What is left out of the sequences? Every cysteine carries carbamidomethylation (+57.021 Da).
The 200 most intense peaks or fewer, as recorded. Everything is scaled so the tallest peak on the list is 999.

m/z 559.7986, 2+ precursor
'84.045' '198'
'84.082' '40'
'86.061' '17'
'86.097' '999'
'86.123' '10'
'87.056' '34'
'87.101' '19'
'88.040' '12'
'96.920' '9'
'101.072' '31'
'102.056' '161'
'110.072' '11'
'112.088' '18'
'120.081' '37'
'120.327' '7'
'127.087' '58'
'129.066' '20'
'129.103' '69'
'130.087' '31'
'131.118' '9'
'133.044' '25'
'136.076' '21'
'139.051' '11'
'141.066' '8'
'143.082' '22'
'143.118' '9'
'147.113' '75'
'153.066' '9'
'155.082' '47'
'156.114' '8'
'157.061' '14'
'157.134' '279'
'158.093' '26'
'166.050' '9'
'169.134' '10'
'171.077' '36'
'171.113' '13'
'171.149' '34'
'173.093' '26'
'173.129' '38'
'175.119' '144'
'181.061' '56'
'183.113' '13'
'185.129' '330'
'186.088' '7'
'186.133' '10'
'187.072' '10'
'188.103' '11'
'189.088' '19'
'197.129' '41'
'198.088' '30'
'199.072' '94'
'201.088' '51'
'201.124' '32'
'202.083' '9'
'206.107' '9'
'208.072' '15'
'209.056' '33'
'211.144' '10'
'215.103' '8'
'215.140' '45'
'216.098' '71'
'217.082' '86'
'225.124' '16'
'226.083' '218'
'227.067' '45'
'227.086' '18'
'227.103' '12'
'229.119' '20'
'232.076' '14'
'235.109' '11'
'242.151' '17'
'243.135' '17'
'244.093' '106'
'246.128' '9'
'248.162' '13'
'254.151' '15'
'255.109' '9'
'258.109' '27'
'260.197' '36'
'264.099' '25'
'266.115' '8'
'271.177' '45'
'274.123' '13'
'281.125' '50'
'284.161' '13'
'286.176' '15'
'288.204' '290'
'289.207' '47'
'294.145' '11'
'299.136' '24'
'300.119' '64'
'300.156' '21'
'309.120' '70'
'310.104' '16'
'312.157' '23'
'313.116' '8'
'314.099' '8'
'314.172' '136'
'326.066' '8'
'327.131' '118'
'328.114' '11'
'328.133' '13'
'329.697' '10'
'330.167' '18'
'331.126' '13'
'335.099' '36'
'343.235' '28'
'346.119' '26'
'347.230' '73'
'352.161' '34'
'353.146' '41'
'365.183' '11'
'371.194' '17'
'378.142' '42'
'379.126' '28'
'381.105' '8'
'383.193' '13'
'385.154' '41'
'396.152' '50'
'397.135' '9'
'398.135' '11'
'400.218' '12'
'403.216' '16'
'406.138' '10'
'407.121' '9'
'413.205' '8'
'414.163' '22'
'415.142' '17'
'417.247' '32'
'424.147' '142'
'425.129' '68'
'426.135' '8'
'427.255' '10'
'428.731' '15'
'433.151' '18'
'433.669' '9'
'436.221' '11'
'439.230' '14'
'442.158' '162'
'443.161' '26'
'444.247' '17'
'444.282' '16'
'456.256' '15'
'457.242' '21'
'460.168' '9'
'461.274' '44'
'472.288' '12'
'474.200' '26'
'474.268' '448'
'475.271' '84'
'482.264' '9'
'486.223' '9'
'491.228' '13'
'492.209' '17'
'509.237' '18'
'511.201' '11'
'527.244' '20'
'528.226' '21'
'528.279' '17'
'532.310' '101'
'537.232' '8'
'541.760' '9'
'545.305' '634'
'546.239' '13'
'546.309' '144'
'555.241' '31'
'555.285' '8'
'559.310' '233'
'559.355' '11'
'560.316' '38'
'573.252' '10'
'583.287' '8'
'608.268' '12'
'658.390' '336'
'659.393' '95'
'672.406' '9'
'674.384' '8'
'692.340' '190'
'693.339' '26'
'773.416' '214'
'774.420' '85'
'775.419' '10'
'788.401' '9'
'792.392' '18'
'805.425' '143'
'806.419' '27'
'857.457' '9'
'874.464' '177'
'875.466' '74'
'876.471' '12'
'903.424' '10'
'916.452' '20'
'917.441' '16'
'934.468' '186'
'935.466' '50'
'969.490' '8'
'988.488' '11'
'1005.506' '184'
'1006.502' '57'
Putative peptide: IAELCANSIK
ID confidence: 99%
Also possible: n/a
Modifications: only the fixed ones; Elemental formula: C47H83N13O16S; Calculated monoisotopic mass: 1117.5801 Da; Error: +2.2 ppm; Share of listed intensity explained: 35%; Backbone bonds with an ion: 9 of 9; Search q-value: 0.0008; Protein: Desmoplakin (DSP, P15924); Taxon: Homo sapiens; Precursor neutral mass: 1117.583 Da; Order not shown by the fragments: none
Assigned peaks: 147.113: y1, 260.197: y2, 347.230: y3, 461.274: y4, 532.310: y5, 692.340: y6, 805.425: y7, 403.216: y7 2+, 934.468: y8, 1005.506: y9, 185.129: b2, 314.172: b3, 427.255: b4, 129.103: y1-H2O, 130.087: y1-NH3, 444.247: y4-NH3, 788.401: y7-NH3, 916.452: y8-H2O, 917.441: y8-NH3, 157.134: a2, 286.176: a3, 346.119: internal-CAN, 433.151: internal-CANS, 474.200: internal-AELC, 84.045: immonium E-H2O, 84.082: immonium K-NH3, 86.097: immonium L/I, 87.056: immonium N, 102.056: immonium E, 133.044: immonium C(cam), 87.101: immonium L/I isotope, 186.133: b2 isotope, 693.339: y6 isotope, 935.466: y8 isotope, 1006.502: y9 isotope

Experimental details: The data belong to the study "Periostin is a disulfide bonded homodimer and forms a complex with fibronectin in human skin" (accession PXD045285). Sample source (organism): Homo sapiens. Proteins were digested with trypsin. Instrument: Orbitrap Eclipse (fragmentation by HCD).